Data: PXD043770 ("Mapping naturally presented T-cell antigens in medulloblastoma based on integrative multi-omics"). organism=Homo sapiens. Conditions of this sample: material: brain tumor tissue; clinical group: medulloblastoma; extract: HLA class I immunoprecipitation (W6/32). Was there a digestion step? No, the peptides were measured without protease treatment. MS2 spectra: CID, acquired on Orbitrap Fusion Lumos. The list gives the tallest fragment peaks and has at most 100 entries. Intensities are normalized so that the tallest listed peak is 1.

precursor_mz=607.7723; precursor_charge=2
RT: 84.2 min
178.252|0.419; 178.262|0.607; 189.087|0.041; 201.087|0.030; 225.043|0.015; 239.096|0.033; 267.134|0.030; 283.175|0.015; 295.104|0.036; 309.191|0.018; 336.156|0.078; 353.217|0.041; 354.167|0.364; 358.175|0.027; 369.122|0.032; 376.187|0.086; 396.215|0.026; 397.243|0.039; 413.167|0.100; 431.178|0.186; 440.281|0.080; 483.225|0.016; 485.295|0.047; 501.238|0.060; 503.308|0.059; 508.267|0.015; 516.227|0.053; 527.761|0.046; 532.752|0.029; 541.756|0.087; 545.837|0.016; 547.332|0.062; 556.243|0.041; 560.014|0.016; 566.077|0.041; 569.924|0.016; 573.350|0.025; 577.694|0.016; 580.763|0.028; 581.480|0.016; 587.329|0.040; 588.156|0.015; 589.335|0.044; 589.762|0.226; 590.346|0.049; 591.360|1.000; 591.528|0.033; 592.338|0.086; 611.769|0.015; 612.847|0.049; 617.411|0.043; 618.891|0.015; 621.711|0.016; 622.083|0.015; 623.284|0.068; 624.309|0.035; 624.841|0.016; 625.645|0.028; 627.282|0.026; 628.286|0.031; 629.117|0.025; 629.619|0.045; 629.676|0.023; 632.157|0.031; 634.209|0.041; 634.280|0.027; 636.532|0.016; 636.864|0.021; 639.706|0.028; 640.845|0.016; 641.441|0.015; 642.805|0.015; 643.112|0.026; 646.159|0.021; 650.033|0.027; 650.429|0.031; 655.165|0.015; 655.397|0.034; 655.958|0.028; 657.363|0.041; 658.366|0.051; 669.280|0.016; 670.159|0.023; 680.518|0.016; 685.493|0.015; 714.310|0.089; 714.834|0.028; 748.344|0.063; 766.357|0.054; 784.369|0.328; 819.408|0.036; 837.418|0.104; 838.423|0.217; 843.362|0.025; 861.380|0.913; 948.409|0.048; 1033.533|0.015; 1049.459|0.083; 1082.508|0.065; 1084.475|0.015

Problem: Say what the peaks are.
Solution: 861.380 (b7) | 354.167 (y3) | 784.369 (y6) | 431.178 (b4) | 413.167 (b4-H2O) | 714.310 (b6) | 1049.459 (b9) | 336.156 (y3-H2O) | 501.238 (y4) | 766.357 (y6-H2O) | 948.409 (b8) | 267.134 (y2) | 843.362 (b7-H2O) | 483.225 (y4-H2O)

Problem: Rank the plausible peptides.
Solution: {"ETAEPWFSTF": "confident"}
Apparently also in the isolation window: EVFPLAM(+15.99)NYL (2+, m/z 606.80): 376.187 (b3) | 556.243 (y4) | 627.282 (y5) | 657.363 (b6) | 837.418 (y7)